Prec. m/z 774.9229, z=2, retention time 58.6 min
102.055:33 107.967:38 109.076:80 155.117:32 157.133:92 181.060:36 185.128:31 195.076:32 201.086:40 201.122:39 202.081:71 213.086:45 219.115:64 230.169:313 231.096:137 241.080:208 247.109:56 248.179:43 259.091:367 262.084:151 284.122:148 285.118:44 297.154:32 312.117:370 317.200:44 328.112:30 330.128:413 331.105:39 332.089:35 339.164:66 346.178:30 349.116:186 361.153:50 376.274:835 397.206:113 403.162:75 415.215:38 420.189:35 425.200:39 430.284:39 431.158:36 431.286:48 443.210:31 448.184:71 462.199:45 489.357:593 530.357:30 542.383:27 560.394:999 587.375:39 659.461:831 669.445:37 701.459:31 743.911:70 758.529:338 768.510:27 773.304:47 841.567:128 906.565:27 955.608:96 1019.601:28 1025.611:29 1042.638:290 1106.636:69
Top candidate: EEAISNM[+15.9949]VVALK[+229.1629] (confidence 99%)
Monoisotopic mass: 1547.8432 Da | Bonds covered: 9 of 11 | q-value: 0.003 | Measured neutral mass: 1547.831 Da
Peak annotations: a(1) at 102.055; AI-28 internal at 157.133; AI internal at 185.128; EA internal at 201.086; IS internal at 201.122; SN internal at 202.081; M[+15.9949]V-28 internal at 219.115; whole tag at 230.169; a(2) at 231.096; b(2)-18 at 241.080; M[+15.9949]V internal at 247.109; b(2) at 259.091; NM[+15.9949] internal at 262.084; b(3)-18 at 312.117; b(3) at 330.128; SNM[+15.9949]-18 internal at 331.105; M[+15.9949]VV internal at 346.178; SNM[+15.9949] internal at 349.116; NM[+15.9949]V internal at 361.153; y(1) at 376.274; a(4) at 415.215; b(4)-18 at 425.200; b(4) at 443.210; SNM[+15.9949]V internal at 448.184; ISNM[+15.9949] internal at 462.199; y(2) at 489.357; y(3)-18 at 542.383; y(3) at 560.394; y(4) at 659.461; y(5) at 758.529; b(7)-18 at 773.304; y(6)-64 at 841.567; y(7)-64 at 955.608; y(7) at 1019.601; y(8)-64 at 1042.638; y(8) at 1106.636

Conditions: The sample under study is from Mus musculus. Conditions of this sample: material: CD4+ T cell blasts; extract: streptavidin affinity purification; mixed: p110δ-AviTag vs control pull-down, unstimulated vs TCR-stimulated. Digestion: trypsin. Measured on Q Exactive Plus (HCD).